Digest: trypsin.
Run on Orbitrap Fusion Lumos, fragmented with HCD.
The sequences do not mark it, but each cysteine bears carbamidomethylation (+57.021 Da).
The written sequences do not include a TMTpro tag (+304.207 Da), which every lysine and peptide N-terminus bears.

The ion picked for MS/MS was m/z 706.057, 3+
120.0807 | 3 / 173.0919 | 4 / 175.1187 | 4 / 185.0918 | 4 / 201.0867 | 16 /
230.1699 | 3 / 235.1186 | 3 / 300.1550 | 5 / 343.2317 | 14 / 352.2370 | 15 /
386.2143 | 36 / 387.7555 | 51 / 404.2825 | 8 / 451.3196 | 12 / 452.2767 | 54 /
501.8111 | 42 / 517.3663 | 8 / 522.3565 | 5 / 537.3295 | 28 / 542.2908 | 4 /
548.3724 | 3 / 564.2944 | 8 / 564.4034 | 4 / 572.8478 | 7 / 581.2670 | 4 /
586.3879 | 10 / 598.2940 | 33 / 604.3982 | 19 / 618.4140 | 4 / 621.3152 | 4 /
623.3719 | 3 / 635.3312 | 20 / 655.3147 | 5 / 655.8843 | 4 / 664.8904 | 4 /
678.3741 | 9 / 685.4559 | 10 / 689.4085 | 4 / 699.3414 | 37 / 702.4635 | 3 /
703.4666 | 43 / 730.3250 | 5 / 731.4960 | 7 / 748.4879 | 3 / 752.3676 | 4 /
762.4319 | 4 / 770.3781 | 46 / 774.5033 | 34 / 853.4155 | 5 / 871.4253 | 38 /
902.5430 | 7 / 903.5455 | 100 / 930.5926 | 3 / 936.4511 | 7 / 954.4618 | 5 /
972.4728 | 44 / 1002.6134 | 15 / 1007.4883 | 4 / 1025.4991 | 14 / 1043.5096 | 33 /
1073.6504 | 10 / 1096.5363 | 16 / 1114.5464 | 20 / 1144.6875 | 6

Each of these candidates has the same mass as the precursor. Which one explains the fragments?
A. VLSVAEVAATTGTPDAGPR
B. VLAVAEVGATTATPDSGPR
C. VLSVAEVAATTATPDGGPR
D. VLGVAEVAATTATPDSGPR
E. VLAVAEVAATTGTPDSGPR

The peptide is VLSVAEVAATTATPDGGPR (C).

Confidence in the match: 99%
Assigned peaks: 903.5455 is b6 | 770.3781 is y8 | 972.4728 is y10 | 703.4666 is b4 | 871.4253 is y9 | 699.3414 is y7 | 386.2143 is y4 | 774.5033 is b5 | 598.2940 is y6 | 1043.5096 is y11 | 1114.5464 is y12 | 604.3982 is b3 | 1096.5363 is y12-H2O | 201.0867 is internal AE | 1002.6134 is b7 | 1025.4991 is y11-H2O | 685.4559 is b4-H2O | 586.3879 is b3-H2O | 1073.6504 is b8 | 517.3663 is b2 | 404.2825 is b1 | 1144.6875 is b9 | 954.4618 is y10-H2O | 300.1550 is internal VAE | 853.4155 is y9-H2O | 752.3676 is y8-H2O | 175.1187 is y1 | 581.2670 is y6-NH3 | 173.0919 is internal AT